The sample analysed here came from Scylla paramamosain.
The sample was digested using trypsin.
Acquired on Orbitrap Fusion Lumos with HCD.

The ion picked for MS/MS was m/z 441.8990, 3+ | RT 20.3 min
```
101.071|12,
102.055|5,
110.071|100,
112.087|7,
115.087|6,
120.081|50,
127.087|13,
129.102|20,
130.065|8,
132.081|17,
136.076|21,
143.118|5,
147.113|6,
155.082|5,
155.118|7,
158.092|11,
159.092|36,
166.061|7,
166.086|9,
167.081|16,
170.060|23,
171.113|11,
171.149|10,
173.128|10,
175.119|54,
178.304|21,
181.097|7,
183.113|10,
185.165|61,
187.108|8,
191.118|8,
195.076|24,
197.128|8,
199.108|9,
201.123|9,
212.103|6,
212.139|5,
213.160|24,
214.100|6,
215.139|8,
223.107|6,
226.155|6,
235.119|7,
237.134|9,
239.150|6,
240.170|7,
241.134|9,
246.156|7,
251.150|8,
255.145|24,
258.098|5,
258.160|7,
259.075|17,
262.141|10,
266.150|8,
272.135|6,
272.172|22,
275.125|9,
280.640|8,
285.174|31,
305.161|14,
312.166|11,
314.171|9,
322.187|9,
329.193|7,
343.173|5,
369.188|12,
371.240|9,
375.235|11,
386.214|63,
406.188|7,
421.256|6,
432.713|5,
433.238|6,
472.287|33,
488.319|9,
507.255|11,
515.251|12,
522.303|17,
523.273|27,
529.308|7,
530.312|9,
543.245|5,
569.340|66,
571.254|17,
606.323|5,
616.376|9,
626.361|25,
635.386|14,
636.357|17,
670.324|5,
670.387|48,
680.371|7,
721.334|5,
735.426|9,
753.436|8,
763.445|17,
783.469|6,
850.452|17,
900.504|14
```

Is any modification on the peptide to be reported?
Yes, oxidation on M2.

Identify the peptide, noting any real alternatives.
* QM(+15.99)VVDVLHPNR	firm, 99%

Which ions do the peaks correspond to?
101.071 a1, 110.071 imm H, 112.087 imm R-NH3, 158.092 y1-NH3, 175.119 y1, 212.103 b2-CH4SO, 259.075 b2-NH3, 262.141 y4 2+, 272.135 y2-NH3, 314.171 int VVD, 369.188 y3-NH3, 386.214 y3, 523.273 y4, 571.254 b5-H2O, 636.357 y5, 670.324 b6-H2O, 735.426 y6, 850.452 y7

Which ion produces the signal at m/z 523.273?
Assignment for m/z 523.273: y4, i.e. the last 4 residues (HPNR), charge 1+.

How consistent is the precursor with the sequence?
The calculated value is m/z 441.8994, and the resulting error is -1.0 ppm.